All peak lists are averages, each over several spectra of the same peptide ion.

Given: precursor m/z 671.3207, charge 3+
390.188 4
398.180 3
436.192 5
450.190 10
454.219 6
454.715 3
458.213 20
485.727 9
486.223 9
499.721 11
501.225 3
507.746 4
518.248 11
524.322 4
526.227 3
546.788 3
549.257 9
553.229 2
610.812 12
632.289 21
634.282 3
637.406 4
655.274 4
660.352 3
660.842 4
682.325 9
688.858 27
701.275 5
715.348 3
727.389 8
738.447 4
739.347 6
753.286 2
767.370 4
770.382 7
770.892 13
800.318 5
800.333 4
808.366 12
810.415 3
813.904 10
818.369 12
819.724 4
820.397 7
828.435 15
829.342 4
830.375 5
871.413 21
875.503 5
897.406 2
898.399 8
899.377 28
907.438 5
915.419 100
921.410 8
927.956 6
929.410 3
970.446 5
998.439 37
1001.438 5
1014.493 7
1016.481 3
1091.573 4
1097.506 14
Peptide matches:
- AVC(cam)THLGC(cam)VVPWNGAENK (99%)
Mods: carbamidomethylation on C3 and carbamidomethylation on C8
Elemental formula: C86H134N26O26S2
Matched intensity: 57%
Cleavages seen: 10 of 17
Order not fixed by the main ion series: A1-V2, C3-L6, G14-A15, E16-K18
Marked peaks: y3 (390.19), internal-PWN (398.18), b8^2+ (450.19), y8^2+ (458.21), b9^2+ (499.72), y5-NH3 (501.23), y9^2+ (507.75), y5 (518.25), internal-PWNGA (526.23), b10^2+ (549.26), y6 (632.29), internal-PWNGAE (655.27), b6 (682.33), b7 (739.35), y7 (818.37), y8-H2O (897.41), y8-NH3 (898.40), b8 (899.38), y8 (915.42), y16^2+ (921.41), a9 (970.45), b9 (998.44), y9 (1014.49), b10 (1097.51)

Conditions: Sample: Zea mays. Fragment ions were generated by CID.